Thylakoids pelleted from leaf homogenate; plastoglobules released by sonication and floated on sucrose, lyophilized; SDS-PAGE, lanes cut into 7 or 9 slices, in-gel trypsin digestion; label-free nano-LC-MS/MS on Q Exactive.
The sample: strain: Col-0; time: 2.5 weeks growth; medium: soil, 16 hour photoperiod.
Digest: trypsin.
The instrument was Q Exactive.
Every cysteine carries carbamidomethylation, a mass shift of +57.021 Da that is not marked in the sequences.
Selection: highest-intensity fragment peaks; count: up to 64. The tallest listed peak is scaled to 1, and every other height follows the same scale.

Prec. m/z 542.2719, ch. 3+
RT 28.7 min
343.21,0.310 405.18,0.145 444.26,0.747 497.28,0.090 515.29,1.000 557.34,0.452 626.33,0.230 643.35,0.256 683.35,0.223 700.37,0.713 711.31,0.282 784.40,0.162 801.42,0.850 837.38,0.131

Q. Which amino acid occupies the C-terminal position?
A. Arginine (R).

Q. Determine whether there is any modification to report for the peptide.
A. Yes. Modification list: oxidation on M5.

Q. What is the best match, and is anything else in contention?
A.
  YLETM[Oxidation]GLTGQATAPR [99%]

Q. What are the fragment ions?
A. y3 = 343.21, y4 = 444.26, y5 = 515.29, y6 = 643.35, y7 = 700.37, y8 = 801.42, b6 = 711.31, y5-H2O = 497.28, y6-NH3 = 626.33, y7-NH3 = 683.35, y8-NH3 = 784.40

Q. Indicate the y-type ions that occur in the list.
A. y3, y4, y5, y6, y7 and y8.

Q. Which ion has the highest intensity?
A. m/z 515.29 represents y5, namely the last 5 residues (ATAPR), charge 1+.

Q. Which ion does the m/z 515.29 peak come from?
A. m/z 515.29 represents y5, namely the last 5 residues (ATAPR), charge 1+.